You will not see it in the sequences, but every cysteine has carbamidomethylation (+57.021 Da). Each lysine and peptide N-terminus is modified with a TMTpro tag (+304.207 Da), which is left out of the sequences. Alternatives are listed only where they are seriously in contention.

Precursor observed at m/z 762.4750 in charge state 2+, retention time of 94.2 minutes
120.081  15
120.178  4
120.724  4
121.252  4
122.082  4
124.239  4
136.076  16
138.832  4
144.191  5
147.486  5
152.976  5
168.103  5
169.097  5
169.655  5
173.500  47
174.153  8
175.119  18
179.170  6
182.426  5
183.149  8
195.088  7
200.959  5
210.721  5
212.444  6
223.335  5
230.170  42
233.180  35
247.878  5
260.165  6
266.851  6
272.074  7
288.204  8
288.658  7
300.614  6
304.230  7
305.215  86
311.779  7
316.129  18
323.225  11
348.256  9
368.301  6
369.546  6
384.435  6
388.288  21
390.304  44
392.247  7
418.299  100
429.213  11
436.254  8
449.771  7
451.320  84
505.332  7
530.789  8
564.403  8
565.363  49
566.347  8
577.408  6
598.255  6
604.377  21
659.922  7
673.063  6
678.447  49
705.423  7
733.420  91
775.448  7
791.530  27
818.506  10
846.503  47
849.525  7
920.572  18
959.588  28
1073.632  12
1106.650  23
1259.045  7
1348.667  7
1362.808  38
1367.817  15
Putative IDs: {"LWEILNK": 0.60, "WLEILNK": 0.10, "none of these": 0.30}
The order of two neighbouring residues is in doubt.
Measured neutral mass: 1522.935 Da
Peak identities, taking the likeliest candidate: 418.30 -> b_1; 733.42 -> b_3; 305.22 -> intact tag; 451.32 -> y_1; 678.45 -> y_3; 565.36 -> y_2; 846.50 -> b_4; 390.30 -> a_1; 959.59 -> b_5; 791.53 -> y_4; 1106.65 -> y_6; 604.38 -> b_2; 920.57 -> y_5; 316.13 -> WE internal; 1073.63 -> b_6; 429.21 -> WEI internal; 818.51 -> a_4; 705.42 -> a_3

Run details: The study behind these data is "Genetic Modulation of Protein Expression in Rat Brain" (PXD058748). organism=Rattus norvegicus. Conditions of this sample: material: whole brain. Protease used: trypsin. The instrument was Orbitrap Fusion, and the fragmentation method was HCD.